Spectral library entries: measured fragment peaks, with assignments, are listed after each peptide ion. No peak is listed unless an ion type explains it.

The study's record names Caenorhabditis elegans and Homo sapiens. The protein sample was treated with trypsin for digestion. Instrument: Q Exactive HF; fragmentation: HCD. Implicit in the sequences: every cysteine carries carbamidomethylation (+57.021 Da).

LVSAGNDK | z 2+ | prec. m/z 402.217
```text
m/z=86.097, I=1.00 <immonium L/I>
m/z=185.165, I=0.81 <a2>
m/z=72.081, I=0.50 <immonium V>
m/z=147.113, I=0.41 <y1>
m/z=129.102, I=0.39 <y1-H2O>
m/z=591.275, I=0.38 <y6>
m/z=84.081, I=0.35 <immonium K-NH3>
m/z=130.087, I=0.24 <y1-NH3>
m/z=433.206, I=0.18 <y4>
m/z=213.160, I=0.17 <b2>
m/z=262.140, I=0.13 <y2>
m/z=504.242, I=0.08 <y5>
m/z=258.145, I=0.07 <internal-VSA>
m/z=216.098, I=0.05 <internal-SAG>
m/z=690.338, I=0.05 <y7>
m/z=287.099, I=0.05 <internal-GND>
m/z=376.183, I=0.05 <y3>
m/z=240.135, I=0.05 <internal-VSA-H2O>
```
Assignment confidence: near certain

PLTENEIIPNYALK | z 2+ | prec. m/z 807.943
```text
m/z=183.149, I=1.00 <a2>
m/z=211.144, I=0.69 <b2>
m/z=136.076, I=0.61 <immonium Y>
m/z=705.395, I=0.60 <y6>
m/z=147.113, I=0.40 <y1>
m/z=129.103, I=0.32 <y1-H2O>
m/z=130.087, I=0.22 <y1-NH3>
m/z=446.203, I=0.18 <internal-PNYA>
m/z=1386.721, I=0.16 <y12-H2O>
m/z=312.192, I=0.12 <b3>
m/z=559.289, I=0.12 <internal-PNYAL>
m/z=375.164, I=0.10 <internal-PNY>
m/z=684.323, I=0.10 <b6>
m/z=260.197, I=0.10 <y2>
```
Assignment confidence: near certain

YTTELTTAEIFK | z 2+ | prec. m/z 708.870
```text
m/z=136.076, I=1.00 <immonium Y>
m/z=237.123, I=0.55 <a2>
m/z=809.444, I=0.37 <y7>
m/z=120.081, I=0.35 <immonium F>
m/z=129.103, I=0.30 <y1-H2O>
m/z=294.181, I=0.27 <y2>
m/z=147.113, I=0.27 <y1>
m/z=247.108, I=0.27 <b2-H2O>
m/z=231.097, I=0.24 <internal-TE>
m/z=922.528, I=0.24 <y8>
m/z=265.118, I=0.23 <b2>
m/z=203.103, I=0.21 <internal-TT>
m/z=1152.616, I=0.21 <y10>
m/z=348.156, I=0.20 <b3-H2O>
m/z=215.140, I=0.16 <internal-LT>
m/z=185.092, I=0.15 <internal-TT-H2O>
m/z=130.087, I=0.15 <y1-NH3>
m/z=403.183, I=0.15 <internal-TTAE>
m/z=1051.570, I=0.13 <y9>
m/z=607.348, I=0.12 <y5>
m/z=407.267, I=0.12 <y3>
m/z=243.134, I=0.11 <internal-EL>
m/z=536.307, I=0.11 <y4>
m/z=102.055, I=0.11 <immonium E>
m/z=213.086, I=0.10 <internal-TE-H2O>
m/z=197.129, I=0.08 <internal-LT-H2O>
m/z=302.136, I=0.07 <internal-TAE>
```
Assignment confidence: near certain

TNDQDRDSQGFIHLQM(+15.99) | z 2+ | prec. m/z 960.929
```text
m/z=1377.603, I=1.00 <b12>
m/z=757.835, I=0.92 <b13^2>
m/z=1349.609, I=0.60 <a12>
m/z=928.931, I=0.49 <p-CH4SO^2>
m/z=544.254, I=0.44 <y4>
m/z=1264.519, I=0.44 <b11>
m/z=878.405, I=0.37 <b15^2>
m/z=251.150, I=0.36 <internal-IH>
m/z=242.150, I=0.33 <internal-LQ>
m/z=814.373, I=0.27 <b14^2>
m/z=294.112, I=0.27 <y2>
m/z=277.085, I=0.26 <y2-NH3>
m/z=407.198, I=0.24 <y3>
m/z=276.101, I=0.24 <y2-H2O>
m/z=1514.665, I=0.24 <b13>
m/z=749.329, I=0.24 <b13-NH3^2>
m/z=223.156, I=0.21 <internal-IH-CO>
m/z=1236.531, I=0.21 <a11>
m/z=480.258, I=0.19 <y4-CH4SO>
m/z=1117.442, I=0.17 <b10>
m/z=632.760, I=0.16 <b11^2>
m/z=952.421, I=0.13 <p-NH3^2>
m/z=845.337, I=0.13 <b7>
m/z=166.053, I=0.12 <y1>
m/z=379.209, I=0.11 <internal-HLQ>
m/z=1627.734, I=0.10 <b14>
m/z=951.924, I=0.10 <p-H2O^2>
m/z=559.229, I=0.09 <b10^2>
m/z=1486.674, I=0.08 <a13>
m/z=623.758, I=0.08 <b11-H2O^2>
m/z=1600.751, I=0.08 <a14 M+1>
m/z=657.341, I=0.07 <y5>
m/z=1599.756, I=0.07 <a14>
m/z=624.250, I=0.07 <b11-NH3^2>
m/z=216.099, I=0.07 <b2>
```
Assignment confidence: near certain